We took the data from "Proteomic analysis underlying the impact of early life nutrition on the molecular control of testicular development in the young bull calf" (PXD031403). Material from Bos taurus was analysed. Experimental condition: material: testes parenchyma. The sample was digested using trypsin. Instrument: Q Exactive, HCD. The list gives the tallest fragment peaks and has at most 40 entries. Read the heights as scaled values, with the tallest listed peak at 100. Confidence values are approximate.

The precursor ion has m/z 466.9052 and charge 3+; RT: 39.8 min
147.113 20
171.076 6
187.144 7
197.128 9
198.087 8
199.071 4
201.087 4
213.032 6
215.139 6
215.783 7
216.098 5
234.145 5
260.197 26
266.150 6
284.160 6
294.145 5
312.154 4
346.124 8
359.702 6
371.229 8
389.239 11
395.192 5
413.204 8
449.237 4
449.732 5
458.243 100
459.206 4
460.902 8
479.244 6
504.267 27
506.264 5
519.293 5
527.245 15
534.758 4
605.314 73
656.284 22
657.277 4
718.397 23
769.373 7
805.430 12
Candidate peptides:
* QLAETEAHWVSK: probable, 90%
Chemical formula: C62H95N17O20 | Mass error: -0.1 ppm | Source protein: AIG1-type G domain-containing protein (LOC768255, A0A3Q1MAF9) | Protein's organism: Bos taurus | Order not fixed by the main ion series: Q1-E4, T5-H8, W9-V10
Ion assignments: {"147.113": "y1", "460.902": "precursor-H2O^3+", "479.244": "y8^2+", "519.293": "y4", "234.145": "y2", "534.758": "y9-H2O^2+"}
Apparently also in the isolation window: QSITDELK, charge 2, m/z 467.25; its peaks: b2 216.098, y2 260.197, y3 389.239, y4 504.267, y5 605.314, y6 718.397, y7 805.430